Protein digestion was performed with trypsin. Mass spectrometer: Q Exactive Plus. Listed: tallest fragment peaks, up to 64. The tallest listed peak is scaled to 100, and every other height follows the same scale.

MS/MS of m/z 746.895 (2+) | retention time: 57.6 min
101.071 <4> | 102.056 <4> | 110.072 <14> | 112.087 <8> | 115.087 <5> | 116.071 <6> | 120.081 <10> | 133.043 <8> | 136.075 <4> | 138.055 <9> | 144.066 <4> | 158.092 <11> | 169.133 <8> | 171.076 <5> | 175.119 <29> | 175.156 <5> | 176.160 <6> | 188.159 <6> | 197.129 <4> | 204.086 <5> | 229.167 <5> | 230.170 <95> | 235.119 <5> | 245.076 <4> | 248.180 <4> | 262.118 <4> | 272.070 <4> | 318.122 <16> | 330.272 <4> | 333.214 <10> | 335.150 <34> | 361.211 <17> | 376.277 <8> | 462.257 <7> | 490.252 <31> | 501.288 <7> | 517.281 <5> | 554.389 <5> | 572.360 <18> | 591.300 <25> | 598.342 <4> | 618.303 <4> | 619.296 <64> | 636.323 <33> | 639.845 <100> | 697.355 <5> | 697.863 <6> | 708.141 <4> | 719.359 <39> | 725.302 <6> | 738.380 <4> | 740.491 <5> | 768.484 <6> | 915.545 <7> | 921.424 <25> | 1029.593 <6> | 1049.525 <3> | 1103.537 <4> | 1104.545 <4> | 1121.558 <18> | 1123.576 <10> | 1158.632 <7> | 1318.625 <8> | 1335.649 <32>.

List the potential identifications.
1. VDK[+229.1629]PVFNEC[+57.0215]R (99%)

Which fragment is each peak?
{"y8++": 639.845, "cleaved tag": 230.170, "y2": 335.150, "y1": 175.119, "y7": 921.424, "b3": 572.360, "y2-NH3": 318.122, "y1-NH3": 158.092, "imm(F)": 120.081, "imm(C(cam))": 133.043, "imm(R-NH3)": 112.087, "b8": 1158.632, "b6": 915.545, "b7": 1029.593, "y5": 725.302, "b5": 768.484, "a5": 740.491, "y9++": 697.355, "internal-K[+229.1629]PV": 554.389, "imm(E)": 102.056, "parent-NH3++": 738.380}

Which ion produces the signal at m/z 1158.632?
Identity of m/z 1158.632: b8 - the first 8 residues (VDKPVFNE), charge 1+.